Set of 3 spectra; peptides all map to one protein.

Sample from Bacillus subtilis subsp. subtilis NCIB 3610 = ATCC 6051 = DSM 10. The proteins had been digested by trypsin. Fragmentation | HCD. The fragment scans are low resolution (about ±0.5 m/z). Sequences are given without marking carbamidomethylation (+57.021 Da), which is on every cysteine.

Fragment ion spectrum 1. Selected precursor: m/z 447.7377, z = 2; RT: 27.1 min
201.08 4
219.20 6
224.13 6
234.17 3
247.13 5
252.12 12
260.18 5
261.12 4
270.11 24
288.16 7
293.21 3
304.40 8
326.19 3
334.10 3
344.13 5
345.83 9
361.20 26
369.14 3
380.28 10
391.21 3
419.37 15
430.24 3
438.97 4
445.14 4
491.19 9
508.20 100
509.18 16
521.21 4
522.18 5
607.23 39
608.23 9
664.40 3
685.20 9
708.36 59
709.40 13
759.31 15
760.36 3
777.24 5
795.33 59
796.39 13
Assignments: 361.20 -> y3; 508.20 -> y4; 607.23 -> y5; 708.36 -> y6; 795.33 -> y7; 288.16 -> b3; 344.13 -> y3-17; 491.19 -> y4-17; 345.83 -> y6-18^2; 270.11 -> b3-18; 369.14 -> b4-18; 260.18 -> a3; 509.18 -> y4 M+1; 608.23 -> y5 M+1; 709.40 -> y6 M+1; 796.39 -> y7 M+1
Match: VSTVFGER, confident

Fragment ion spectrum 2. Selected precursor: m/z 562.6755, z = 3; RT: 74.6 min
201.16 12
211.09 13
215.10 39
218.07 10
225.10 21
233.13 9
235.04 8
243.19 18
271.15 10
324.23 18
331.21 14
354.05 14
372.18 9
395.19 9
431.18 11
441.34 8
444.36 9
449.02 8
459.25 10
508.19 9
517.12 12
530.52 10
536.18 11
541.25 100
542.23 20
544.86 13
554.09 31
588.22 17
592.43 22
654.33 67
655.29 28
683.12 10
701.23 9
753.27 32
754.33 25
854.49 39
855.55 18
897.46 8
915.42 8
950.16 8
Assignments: 218.07 -> y2; 331.21 -> y3; 444.36 -> y4; 541.25 -> y5; 271.15 -> y5^2; 654.33 -> y6; 753.27 -> y7; 854.49 -> y8; 372.18 -> b3; 592.43 -> y11-18^2; 225.10 -> b2-18; 354.05 -> b3-18; 701.23 -> b6-18; 915.42 -> b8-18; 215.10 -> a2; 243.19 -> b2 or b4^2; 542.23 -> y5 M+1; 655.29 -> y6 M+1; 855.55 -> y8 M+1
Match: EIELSFLTVLPLIAK, confident

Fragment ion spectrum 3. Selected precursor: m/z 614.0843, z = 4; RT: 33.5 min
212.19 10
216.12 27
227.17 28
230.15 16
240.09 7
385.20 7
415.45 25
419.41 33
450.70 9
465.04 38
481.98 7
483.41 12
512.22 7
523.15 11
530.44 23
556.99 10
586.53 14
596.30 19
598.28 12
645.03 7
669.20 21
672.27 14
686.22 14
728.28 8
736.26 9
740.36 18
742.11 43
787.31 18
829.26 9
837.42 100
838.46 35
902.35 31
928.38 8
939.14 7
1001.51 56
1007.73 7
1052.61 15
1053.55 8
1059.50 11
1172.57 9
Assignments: 598.28 -> y4; 669.20 -> y5; 740.36 -> y6; 837.42 -> y7; 419.41 -> y7^2; 483.41 -> y8^2; 1052.61 -> y9; 939.14 -> y16^2; 1007.73 -> y17^2; 672.27 -> y17^3; 742.11 -> y19^3; 230.15 -> b2; 645.03 -> b11^2; 928.38 -> b17^2; 838.46 -> y7 M+1; 1053.55 -> y9 M+1
Match: TKPIHTQHDVMISKPAAFLYR, confident

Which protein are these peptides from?
Gamma-D-glutamyl-L-lysine dipeptidyl-peptidase (ykfC, O35010).

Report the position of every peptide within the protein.
TKPIHTQHDVMISKPAAFLYR (102-122), EIELSFLTVLPLIAK (128-142), VSTVFGER (149-156).

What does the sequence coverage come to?
They cover 44 of 296 residues (15%).